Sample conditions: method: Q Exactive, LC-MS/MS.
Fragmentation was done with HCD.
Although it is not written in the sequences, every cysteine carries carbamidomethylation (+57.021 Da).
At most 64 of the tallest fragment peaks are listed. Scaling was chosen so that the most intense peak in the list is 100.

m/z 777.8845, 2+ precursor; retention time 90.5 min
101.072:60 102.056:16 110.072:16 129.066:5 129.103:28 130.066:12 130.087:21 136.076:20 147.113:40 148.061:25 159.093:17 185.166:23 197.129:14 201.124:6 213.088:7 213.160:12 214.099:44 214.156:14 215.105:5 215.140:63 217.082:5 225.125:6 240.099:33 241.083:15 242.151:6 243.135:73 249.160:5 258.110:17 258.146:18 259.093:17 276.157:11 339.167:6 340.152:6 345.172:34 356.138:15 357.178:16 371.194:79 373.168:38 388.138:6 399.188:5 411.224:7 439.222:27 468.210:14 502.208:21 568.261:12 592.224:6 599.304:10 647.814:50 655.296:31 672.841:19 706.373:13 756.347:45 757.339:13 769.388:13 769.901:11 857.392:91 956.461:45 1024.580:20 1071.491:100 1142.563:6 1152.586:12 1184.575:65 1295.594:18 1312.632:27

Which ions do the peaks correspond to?
147.113: y1 +K
276.157: y2 +E
439.222: y3 +Y
568.261: y4 +E
655.296: y5 +S
756.347: y6 +T
857.392: y7 +T
956.461: y8 +V
1071.491: y9 +D
1184.575: y10 +L
1312.632: y11 +Q
243.135: b2 +IE
371.194: b3 +Q
599.304: b5 +LD
129.103: y1-H2O
130.087: y1-NH3
258.146: y2-H2O
647.814: y11-H2O(2+)
225.125: b2-H2O
215.140: a2
201.124: int VT
214.156: int QL-CO
215.105: int DV
217.082: int SE
240.099: int EQ-H2O
242.151: int QL
258.110: int EQ
357.178: int QLD
101.072: immonium Q
102.056: immonium E
136.076: immonium Y

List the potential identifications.
IEQLDVTTSEYEK (0.99)

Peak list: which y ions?
y1, y2, y3, y4, y5, y6, y7, y8, y9, y10 and y11.